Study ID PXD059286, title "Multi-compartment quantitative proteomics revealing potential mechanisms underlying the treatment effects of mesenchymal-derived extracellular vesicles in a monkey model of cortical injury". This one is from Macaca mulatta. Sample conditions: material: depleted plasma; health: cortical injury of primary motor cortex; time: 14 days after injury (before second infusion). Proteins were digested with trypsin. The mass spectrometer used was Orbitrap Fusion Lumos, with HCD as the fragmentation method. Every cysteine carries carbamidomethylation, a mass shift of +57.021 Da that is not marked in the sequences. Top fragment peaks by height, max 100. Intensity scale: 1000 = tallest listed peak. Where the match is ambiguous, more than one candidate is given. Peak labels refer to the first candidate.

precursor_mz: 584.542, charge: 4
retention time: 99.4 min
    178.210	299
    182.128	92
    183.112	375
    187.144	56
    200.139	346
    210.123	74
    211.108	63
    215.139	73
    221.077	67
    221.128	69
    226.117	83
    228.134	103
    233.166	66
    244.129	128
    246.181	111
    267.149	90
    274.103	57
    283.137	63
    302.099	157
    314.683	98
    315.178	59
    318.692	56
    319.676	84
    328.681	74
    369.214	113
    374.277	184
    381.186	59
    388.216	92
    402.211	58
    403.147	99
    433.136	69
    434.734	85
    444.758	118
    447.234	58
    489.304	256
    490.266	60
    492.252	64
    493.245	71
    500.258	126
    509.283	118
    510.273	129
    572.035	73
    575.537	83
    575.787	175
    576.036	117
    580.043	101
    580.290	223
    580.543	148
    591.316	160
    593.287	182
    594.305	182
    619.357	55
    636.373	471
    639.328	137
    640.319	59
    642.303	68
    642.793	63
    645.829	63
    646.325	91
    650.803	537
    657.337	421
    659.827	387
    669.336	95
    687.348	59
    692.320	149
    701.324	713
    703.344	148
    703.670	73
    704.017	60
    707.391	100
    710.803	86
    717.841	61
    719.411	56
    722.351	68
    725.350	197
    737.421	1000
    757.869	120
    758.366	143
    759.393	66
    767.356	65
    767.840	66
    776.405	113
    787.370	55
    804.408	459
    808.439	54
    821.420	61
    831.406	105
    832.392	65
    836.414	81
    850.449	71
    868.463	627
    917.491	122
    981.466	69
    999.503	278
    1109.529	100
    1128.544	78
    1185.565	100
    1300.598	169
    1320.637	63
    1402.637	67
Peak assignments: y2 (246.181); y3 (374.277); y4 (489.304); y5 (636.373); y5^2+ (318.692); y6 (737.421); y6^2+ (369.214); y7 (868.463); y7^2+ (434.734); y8 (999.503); y8^2+ (500.258); y9 (1128.544); y10 (1185.565); y10^2+ (593.287); y11 (1300.598); y11^2+ (650.803); y12^2+ (701.324); y13^2+ (757.869); y14^2+ (831.406); y16^3+ (646.325); y18^3+ (703.344); b2 (228.134); y6-H2O (719.411); y7-H2O (850.449); y12-H2O^2+ (692.320); b2-H2O (210.123); b2-NH3 (211.108); b3-H2O (267.149); b4-H2O (381.186); b5-H2O (509.283); b5-NH3 (510.273); b6-NH3 (657.337); b6-H2O^2+ (328.681); b7-NH3 (804.408); b7-H2O^2+ (402.211); b8-NH3 (917.491); b12-H2O^2+ (659.827); b13-H2O^2+ (725.350); a2 (200.139); prec-H2O^4+ (580.043); prec-NH3^4+ (580.290); int(LT-CO) (187.144); int(LT) (215.139); int(DK) (244.129); int(TN[Deamidated]G) (274.103); int(N[Deamidated]GE) (302.099); int(TN[Deamidated]GE) (403.147); int(N[Deamidated]GEM) (433.136); int(GNKF) (447.234); int(FDKV) (490.266); prec-NH3^4+ M+1 (580.543); y13^2+ M+1 (758.366)
Top candidate: QVGNKFFLTN[Deamidated]GEMMTFDKVK [99%]
Modifications: deamidation on N10 | Chemical formula: C105H163N25O31S2 | Calculated mass: 2334.1388 Da | Share of listed intensity explained: 69% | Bonds covered: 15 of 19 | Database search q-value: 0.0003 | Neutral mass: 2334.139 Da | Residues whose order the peaks leave open: Q1-V2, G3-N4, K5-F6, V19-K20